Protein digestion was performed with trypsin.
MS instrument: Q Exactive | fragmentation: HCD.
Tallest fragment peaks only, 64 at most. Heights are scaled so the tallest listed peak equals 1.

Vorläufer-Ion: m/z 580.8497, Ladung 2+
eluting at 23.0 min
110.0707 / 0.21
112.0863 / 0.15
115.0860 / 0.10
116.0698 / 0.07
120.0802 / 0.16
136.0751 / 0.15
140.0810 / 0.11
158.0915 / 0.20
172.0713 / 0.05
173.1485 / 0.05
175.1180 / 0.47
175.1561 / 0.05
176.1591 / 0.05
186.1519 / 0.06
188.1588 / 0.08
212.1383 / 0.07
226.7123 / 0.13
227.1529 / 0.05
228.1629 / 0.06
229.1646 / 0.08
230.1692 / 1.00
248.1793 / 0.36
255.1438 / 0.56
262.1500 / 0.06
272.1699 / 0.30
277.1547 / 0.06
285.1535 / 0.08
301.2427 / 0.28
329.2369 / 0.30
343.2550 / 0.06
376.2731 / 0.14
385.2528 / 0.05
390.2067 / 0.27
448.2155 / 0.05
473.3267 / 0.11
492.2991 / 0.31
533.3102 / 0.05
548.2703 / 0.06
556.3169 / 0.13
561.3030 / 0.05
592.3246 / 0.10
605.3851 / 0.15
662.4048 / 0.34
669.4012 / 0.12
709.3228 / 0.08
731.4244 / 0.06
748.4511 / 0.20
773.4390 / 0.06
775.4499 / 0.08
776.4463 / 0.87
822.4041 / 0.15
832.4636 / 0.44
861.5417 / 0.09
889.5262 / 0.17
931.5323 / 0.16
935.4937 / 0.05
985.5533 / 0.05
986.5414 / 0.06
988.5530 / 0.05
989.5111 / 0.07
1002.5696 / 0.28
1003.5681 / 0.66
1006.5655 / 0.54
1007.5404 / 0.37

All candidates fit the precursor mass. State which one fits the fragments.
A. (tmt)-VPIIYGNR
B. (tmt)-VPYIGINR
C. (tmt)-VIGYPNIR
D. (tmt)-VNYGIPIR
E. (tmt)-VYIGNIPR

E, peptide (tmt)-VYIGNIPR.

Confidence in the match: secure
Interpreted peaks: whole tag (230.17); b5 (776.45); y2-NH3 (255.14); y1 (175.12); y7 (832.46); b4 (662.40); b2 (492.30); y2 (272.17); b1 (329.24); a1 (301.24); y1-NH3 (158.09); a5 (748.45); b6 (889.53); b3 (605.39); imm Y (136.08); imm R-NH3 (112.09); y5 (556.32); y6 (669.40); a6 (861.54); internal-IGN (285.15); internal-YI (277.15); internal-YIGN (448.22); internal-GN (172.07); y3 (385.25)